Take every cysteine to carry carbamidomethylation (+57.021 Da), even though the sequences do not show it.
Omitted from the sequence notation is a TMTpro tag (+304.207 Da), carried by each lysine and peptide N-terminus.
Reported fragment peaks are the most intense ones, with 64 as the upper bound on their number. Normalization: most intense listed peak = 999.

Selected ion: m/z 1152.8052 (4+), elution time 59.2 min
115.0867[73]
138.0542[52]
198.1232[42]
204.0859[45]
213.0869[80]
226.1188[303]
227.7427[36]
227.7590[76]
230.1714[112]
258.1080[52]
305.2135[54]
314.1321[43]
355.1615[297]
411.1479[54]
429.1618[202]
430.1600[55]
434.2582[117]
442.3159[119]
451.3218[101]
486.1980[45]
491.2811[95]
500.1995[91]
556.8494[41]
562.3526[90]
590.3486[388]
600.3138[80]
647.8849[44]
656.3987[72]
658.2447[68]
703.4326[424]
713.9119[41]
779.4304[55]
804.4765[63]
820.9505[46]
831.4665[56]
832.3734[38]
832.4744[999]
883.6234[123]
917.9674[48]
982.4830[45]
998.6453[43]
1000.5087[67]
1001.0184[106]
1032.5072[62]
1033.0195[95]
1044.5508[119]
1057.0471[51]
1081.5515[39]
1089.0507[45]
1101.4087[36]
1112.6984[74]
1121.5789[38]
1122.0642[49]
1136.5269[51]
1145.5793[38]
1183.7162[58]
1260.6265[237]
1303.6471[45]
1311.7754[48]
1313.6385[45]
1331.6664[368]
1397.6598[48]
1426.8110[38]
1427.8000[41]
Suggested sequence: EGVIEPDTDAPQEMGDENAEITEEM(ox)MDQANDKK
Match probability: 0.60
Lower-ranked matches: EGVIEPDTDAPQEM(ox)GDENAEITEEMMDQANDKK (confidence 0.30); EGVIEPDTDAPQEMGDENAEITEEMM(ox)DQANDKK (confidence 0.10)
From protein: Hsc70-interacting protein (ST13, P50502); Residues: 86-118
Interpreted peaks for the first candidate: 451.3218 = y(1); 883.6234 = y(2); 442.3159 = y(2)²⁺; 998.6453 = y(3); 1112.6984 = y(4); 556.8494 = y(4)²⁺; 1183.7162 = y(5); 1311.7754 = y(6); 656.3987 = y(6)²⁺; 1426.8110 = y(7); 713.9119 = y(7)²⁺; 779.4304 = y(8)²⁺; 1032.5072 = y(12)²⁺; 1089.0507 = y(13)²⁺; 434.2582 = b(1); 491.2811 = b(2); 590.3486 = b(3); 703.4326 = b(4); 832.4744 = b(5); 1044.5508 = b(7); 1260.6265 = b(9); 1331.6664 = b(10); 647.8849 = y(6)-NH3²⁺; 1313.6385 = b(10)-H2O; 562.3526 = a(3); 804.4765 = a(5); 198.1232 = PQ-CO internal; 213.0869 = PD internal; 226.1188 = PQ internal; 258.1080 = QE internal; 314.1321 = PDT internal; 355.1615 = PQE internal; 429.1618 = PDTD internal; 430.1600 = DENA internal; 500.1995 = PDTDA internal; 305.2135 = intact tag

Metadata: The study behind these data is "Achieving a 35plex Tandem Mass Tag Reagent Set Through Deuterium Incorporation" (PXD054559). The sample comes from Homo sapiens. Experimental condition: material: cells. The proteins had been digested by trypsin. The spectra were recorded with HCD fragmentation.